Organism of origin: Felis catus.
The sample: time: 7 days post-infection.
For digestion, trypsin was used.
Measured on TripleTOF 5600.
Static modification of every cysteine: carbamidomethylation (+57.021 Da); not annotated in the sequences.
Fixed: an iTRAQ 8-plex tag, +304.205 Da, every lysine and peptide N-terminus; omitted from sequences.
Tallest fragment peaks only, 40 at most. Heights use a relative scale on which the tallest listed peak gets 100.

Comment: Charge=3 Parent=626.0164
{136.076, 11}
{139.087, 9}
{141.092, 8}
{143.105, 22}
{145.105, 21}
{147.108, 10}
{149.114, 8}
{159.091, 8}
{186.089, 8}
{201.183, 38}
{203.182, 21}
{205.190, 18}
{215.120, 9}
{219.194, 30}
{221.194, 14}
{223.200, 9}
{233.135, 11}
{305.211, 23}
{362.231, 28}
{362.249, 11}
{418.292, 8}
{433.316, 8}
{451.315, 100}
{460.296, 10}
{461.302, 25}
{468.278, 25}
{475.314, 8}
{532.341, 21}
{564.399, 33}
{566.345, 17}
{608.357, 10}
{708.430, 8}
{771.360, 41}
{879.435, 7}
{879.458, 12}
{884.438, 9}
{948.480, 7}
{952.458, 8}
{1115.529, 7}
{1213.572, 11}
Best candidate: YMGDLSGGQVLK - 0.99
Formula: C69[13C]14H138N20[15N]2O24S
Monoisotopic mass: 1875.0385 Da
Precursor error: -5.9 ppm
Bonds covered: 6 of 11
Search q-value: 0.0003
Source protein: heme oxygenase (biliverdin-producing) (HMOX2, A0ABI7WGS2)
Species: Felis catus
Measured neutral mass: 1875.027 Da
Fragment assignments: 136.08 = imm(Y) | 305.21 = intact tag | 451.32 = y1 | 468.28 = b1 | 564.40 = y2 | 771.36 = b4 | 884.44 = b5 | 1213.57 = b9